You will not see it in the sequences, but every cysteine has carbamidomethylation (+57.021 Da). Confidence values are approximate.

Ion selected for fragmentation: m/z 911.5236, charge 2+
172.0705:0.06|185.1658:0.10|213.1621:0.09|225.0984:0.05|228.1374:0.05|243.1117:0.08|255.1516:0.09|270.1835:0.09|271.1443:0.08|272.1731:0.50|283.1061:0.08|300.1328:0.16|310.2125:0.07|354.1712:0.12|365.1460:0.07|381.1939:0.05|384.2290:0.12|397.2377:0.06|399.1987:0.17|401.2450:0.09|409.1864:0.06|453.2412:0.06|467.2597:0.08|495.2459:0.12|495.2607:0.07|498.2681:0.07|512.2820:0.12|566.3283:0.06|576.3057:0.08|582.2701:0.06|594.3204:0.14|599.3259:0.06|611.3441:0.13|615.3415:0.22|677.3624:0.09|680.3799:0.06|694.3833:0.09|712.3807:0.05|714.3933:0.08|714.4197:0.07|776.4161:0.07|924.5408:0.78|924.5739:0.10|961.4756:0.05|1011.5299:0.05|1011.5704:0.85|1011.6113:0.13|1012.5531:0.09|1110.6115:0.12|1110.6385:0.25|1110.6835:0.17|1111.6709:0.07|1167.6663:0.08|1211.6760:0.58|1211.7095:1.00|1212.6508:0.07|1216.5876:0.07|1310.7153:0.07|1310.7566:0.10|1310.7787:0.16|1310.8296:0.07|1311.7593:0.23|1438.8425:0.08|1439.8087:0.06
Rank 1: LVGNQVTVSPIVTIEPR (confidence 99%)
Mods: none
Formula: C81H140N22O25
Intensity explained: 60%
Bonds covered: 11 of 16
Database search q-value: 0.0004
Observed mass: 1821.033 Da
Stretches of unproven order: L1-V2, P10-I11, T13-E15, P16-R17
Interpreted peaks:
172.0705:0.06 ?|185.1658:0.10 a2|213.1621:0.09 b2|225.0984:0.05 ?|228.1374:0.05 int QV|243.1117:0.08 int NQ|255.1516:0.09 y2-NH3|270.1835:0.09 b3|271.1443:0.08 int VGN|272.1731:0.50 y2|283.1061:0.08 ?|300.1328:0.16 int GNQ|310.2125:0.07 int PIV|354.1712:0.12 ?|365.1460:0.07 ?|381.1939:0.05 ?|384.2290:0.12 b4|397.2377:0.06 ?|399.1987:0.17 int VGNQ|401.2450:0.09 ?|409.1864:0.06 ?|453.2412:0.06 ?|467.2597:0.08 ?|495.2459:0.12 ?|495.2607:0.07 b5-NH3|498.2681:0.07 ?|512.2820:0.12 b5|566.3283:0.06 ?|576.3057:0.08 ?|582.2701:0.06 ?|594.3204:0.14 b6-NH3|599.3259:0.06 ?|611.3441:0.13 b6|615.3415:0.22 y5|677.3624:0.09 ?|680.3799:0.06 ?|694.3833:0.09 b7-H2O|712.3807:0.05 ?|714.3933:0.08 ?|714.4197:0.07 y6|776.4161:0.07 ?|924.5408:0.78 y8|924.5739:0.10 ?|961.4756:0.05 ?|1011.5299:0.05 ?|1011.5704:0.85 y9|1011.6113:0.13 ?|1012.5531:0.09 ?|1110.6115:0.12 ?|1110.6385:0.25 y10|1110.6835:0.17 ?|1111.6709:0.07 ?|1167.6663:0.08 ?|1211.6760:0.58 ?|1211.7095:1.00 y11|1212.6508:0.07 ?|1216.5876:0.07 ?|1310.7153:0.07 ?|1310.7566:0.10 ?|1310.7787:0.16 y12|1310.8296:0.07 ?|1311.7593:0.23 ?|1438.8425:0.08 y13|1439.8087:0.06 ?

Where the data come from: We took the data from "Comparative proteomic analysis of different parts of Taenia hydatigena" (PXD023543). The sample analysed here came from Taenia hydatigena. Digested with trypsin. These spectra were measured on TripleTOF 5600.